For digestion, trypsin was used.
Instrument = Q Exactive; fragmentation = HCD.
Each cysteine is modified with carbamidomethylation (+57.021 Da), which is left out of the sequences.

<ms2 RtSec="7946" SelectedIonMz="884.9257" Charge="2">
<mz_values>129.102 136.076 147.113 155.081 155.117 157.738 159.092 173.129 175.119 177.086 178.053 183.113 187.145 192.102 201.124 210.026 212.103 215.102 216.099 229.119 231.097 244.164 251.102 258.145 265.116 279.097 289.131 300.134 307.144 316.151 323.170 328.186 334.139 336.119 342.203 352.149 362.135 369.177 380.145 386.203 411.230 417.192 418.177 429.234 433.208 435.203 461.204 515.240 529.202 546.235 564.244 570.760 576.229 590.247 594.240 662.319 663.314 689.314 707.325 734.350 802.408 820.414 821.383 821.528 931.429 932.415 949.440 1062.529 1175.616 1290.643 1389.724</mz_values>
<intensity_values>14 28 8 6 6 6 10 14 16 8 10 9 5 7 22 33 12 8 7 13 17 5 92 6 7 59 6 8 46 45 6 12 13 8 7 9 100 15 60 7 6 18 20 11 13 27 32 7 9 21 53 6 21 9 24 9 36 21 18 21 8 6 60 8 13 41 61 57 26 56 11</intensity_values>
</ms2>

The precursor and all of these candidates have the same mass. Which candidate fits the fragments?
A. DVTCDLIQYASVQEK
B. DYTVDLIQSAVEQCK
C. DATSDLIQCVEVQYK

The answer is B. b and y ion matches: 3 for A, 16 for B and 1 for C.

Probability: 0.99
Ion assignments: y1-18 (129.102), imm Y (136.076), y1 (147.113), int(TV-28) (173.129), int(TV-18) (183.113), int(TV) (201.124), int(VD) (215.102), int(QS) (216.099), int(DL) (229.119), a2 (251.102), int(SAV) (258.145), int(YT) (265.116), b2 (279.097), y2-18 (289.131), y2 (307.144), int(TVD) (316.151), int(VDL) (328.186), int(DLI) (342.203), a3 (352.149), b3-18 (362.135), b3 (380.145), int(QSAV) (386.203), y3-18 (417.192), y3-17 (418.177), int(TVDL) (429.234), y3 (435.203), b4-18 (461.204), y4-18 (546.235), y4 (564.244), b5-18 (576.229), b5 (594.240), y5 (663.314), b6-18 (689.314), b6 (707.325), y6 (734.350), b7-18 (802.408), b7 (820.414), y7 (821.383), y8-17 (932.415), y8 (949.440), y9 (1062.529), y10 (1175.616), y11 (1290.643)